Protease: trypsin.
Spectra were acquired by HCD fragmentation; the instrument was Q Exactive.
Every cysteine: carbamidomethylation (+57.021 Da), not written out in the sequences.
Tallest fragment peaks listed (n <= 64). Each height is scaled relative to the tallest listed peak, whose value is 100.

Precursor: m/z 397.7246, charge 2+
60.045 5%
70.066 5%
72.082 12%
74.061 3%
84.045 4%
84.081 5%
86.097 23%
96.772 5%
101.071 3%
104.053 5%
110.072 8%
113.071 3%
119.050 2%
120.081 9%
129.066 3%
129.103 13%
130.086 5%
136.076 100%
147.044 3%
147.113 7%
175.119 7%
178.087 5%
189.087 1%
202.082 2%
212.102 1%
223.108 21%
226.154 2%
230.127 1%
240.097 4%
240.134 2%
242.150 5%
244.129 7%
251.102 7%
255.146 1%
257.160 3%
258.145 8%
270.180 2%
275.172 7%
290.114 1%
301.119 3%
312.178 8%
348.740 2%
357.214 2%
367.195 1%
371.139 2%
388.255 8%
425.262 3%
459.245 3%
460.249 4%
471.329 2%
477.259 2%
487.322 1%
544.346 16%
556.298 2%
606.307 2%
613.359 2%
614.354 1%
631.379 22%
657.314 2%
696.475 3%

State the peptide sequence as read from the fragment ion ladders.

Precursor at m/z 397.7246 and 2+, hence neutral mass 793.435 Da.

y series read C-terminus first; origin at water plus a proton (19.018):
y1 147.113: +128.095 = K
y2 275.172: +128.059 = Q
y3 388.255: +113.083 = L/I
y4 487.322: +99.067 = V
y5 544.346: +57.024 = G
y6 631.379: +87.033 = S
Gap between the last y ion and the whole peptide (MH+): 163.06 = Y

matched_peptide = YSGVLQK; calculated_mass = 793.433 Da. The steps do not tell L from I, so the letters chosen there are not shown by the ladders.

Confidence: 99%
Fragment assignments:
- 147.11: y1
- 275.17: y2
- 388.26: y3
- 487.32: y4
- 544.35: y5
- 631.38: y6
- 251.10: b2
- 129.10: y1-H2O
- 130.09: y1-NH3
- 257.16: y2-H2O
- 258.15: y2-NH3
- 614.35: y6-NH3
- 290.11: b3-H2O
- 223.11: a2
- 242.15: internal LQ
- 244.13: internal SGV
- 270.18: internal GVL
- 357.21: internal SGVL
- 60.05: imm S
- 72.08: imm V
- 84.05: imm Q-NH3
- 84.08: imm K-NH3
- 86.10: imm L/I
- 101.07: imm Q
- 136.08: imm Y